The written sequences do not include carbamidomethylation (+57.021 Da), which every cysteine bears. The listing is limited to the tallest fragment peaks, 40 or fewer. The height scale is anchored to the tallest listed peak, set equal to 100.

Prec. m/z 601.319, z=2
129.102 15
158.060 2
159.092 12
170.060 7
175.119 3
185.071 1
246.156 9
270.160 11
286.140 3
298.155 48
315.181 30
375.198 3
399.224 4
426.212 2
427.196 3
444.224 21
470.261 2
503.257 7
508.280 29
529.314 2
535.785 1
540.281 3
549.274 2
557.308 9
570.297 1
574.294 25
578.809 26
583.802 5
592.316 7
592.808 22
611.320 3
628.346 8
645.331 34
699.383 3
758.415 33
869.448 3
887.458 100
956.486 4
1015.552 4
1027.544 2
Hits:
* WKELAAQEAR, 0.99
Elemental formula: C53H84N16O16
Monoisotopic mass: 1200.6251 Da
Explained intensity: 84%
Cleavages seen: 9 of 9
Order taken from the database: none
Fragment assignments: y1 = 175.119, y2 = 246.156, y3 = 375.198, y4 = 503.257, y5 = 574.294, y6 = 645.331, y7 = 758.415, y8 = 887.458, y9 = 1015.552, y9(2+) = 508.280, b2 = 315.181, b3 = 444.224, b4 = 557.308, b5 = 628.346, b6 = 699.383, b8 = 956.486, y8-H2O = 869.448, b2-NH3 = 298.155, b3-H2O = 426.212, b3-NH3 = 427.196, b4-NH3 = 540.281, b5-NH3 = 611.320, a4 = 529.314, precursor-H2O(2+) = 592.316, precursor-NH3(2+) = 592.808, imm(W) = 159.092

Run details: Dissociation method: HCD. Source: synthetic peptides.